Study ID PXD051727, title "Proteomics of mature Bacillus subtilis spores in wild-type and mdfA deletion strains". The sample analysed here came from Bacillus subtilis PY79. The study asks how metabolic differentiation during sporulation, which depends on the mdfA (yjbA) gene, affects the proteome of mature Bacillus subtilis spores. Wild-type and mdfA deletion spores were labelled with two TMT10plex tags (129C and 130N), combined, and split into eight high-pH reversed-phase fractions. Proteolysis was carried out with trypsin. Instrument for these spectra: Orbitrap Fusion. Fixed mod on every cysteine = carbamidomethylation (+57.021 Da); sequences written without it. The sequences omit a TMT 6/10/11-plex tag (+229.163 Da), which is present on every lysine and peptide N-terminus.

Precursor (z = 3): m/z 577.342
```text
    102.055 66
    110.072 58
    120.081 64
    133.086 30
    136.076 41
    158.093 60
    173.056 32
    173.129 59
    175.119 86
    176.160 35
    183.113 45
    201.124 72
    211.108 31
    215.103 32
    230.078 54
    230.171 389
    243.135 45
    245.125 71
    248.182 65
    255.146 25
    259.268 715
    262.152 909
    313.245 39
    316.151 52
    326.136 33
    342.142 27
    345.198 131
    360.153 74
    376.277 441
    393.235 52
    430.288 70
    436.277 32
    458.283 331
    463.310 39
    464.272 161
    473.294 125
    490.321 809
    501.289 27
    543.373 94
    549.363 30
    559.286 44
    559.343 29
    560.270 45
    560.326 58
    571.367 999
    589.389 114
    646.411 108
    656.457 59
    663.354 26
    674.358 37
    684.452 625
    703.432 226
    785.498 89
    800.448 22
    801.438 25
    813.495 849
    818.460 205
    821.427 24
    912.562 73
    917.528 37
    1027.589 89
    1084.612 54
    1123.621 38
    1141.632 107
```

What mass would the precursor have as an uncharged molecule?
The m/z less the proton mass (1.00728), all multiplied by 3, is 1729.004 Da.

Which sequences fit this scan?
* DLLIEVDGGVNK: 99%

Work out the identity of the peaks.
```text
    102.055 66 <imm. E>
    110.072 58 <?>
    120.081 64 <?>
    133.086 30 <?>
    136.076 41 <?>
    158.093 60 <?>
    173.056 32 <internal DG>
    173.129 59 <?>
    175.119 86 <?>
    176.160 35 <?>
    183.113 45 <?>
    201.124 72 <?>
    211.108 31 <?>
    215.103 32 <internal VD>
    230.078 54 <internal DGG>
    230.171 389 <intact tag>
    243.135 45 <internal IE>
    245.125 71 <?>
    248.182 65 <?>
    255.146 25 <?>
    259.268 715 <?>
    262.152 909 <?>
    313.245 39 <?>
    316.151 52 <?>
    326.136 33 <?>
    342.142 27 <?>
    345.198 131 <b1>
    360.153 74 <?>
    376.277 441 <y1>
    393.235 52 <?>
    430.288 70 <a2>
    436.277 32 <?>
    458.283 331 <b2>
    463.310 39 <?>
    464.272 161 <?>
    473.294 125 <y2-NH3>
    490.321 809 <y2>
    501.289 27 <?>
    543.373 94 <a3>
    549.363 30 <?>
    559.286 44 <?>
    559.343 29 <?>
    560.270 45 <?>
    560.326 58 <?>
    571.367 999 <b3>
    589.389 114 <y3>
    646.411 108 <y4>
    656.457 59 <a4>
    663.354 26 <?>
    674.358 37 <?>
    684.452 625 <b4>
    703.432 226 <y5>
    785.498 89 <a5>
    800.448 22 <y6-H2O>
    801.438 25 <y6-NH3>
    813.495 849 <b5>
    818.460 205 <y6>
    821.427 24 <?>
    912.562 73 <b6>
    917.528 37 <y7>
    1027.589 89 <b7>
    1084.612 54 <b8>
    1123.621 38 <b9-H2O>
    1141.632 107 <b9>
```

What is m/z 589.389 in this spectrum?
That peak, m/z 589.389, is y3: the last 3 residues (VNK), charge 1+.

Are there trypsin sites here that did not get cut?
No.

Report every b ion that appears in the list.
b1, b2, b3, b4, b5, b6, b7, b8 and b9.

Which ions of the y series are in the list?
y1, y2, y3, y4, y5, y6 and y7.